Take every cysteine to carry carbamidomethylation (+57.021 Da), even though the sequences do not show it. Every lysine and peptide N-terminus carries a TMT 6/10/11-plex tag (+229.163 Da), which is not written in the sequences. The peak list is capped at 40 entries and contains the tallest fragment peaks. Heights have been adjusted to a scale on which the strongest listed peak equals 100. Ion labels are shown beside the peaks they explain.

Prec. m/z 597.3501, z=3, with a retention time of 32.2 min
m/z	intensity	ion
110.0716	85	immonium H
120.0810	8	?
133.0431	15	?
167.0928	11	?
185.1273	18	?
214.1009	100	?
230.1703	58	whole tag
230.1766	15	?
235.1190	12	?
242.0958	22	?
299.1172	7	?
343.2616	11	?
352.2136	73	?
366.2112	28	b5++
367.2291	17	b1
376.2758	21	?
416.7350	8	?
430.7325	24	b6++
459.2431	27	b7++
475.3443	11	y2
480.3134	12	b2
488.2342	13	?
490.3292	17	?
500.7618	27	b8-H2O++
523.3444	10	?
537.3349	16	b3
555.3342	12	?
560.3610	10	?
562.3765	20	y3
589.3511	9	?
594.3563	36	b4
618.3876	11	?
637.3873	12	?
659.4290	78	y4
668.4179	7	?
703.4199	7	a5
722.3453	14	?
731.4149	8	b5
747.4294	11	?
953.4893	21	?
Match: HLGGHEGTIPSKV
Match probability: 99%
Monoisotopic mass: 1789.0252 Da
Error: +1.8 ppm
Cleavages seen: 10 of 12
Observed mass: 1789.028 Da
Order not shown by the fragments: T8-I9, K12-V13

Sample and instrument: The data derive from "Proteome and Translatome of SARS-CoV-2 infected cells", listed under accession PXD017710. The origin of the sample is Homo sapiens. Experimental condition: run type: fraction series; material: cells; fraction: 7. The proteins were cleaved with trypsin. Spectra from Q Exactive HF, fragmentation method HCD.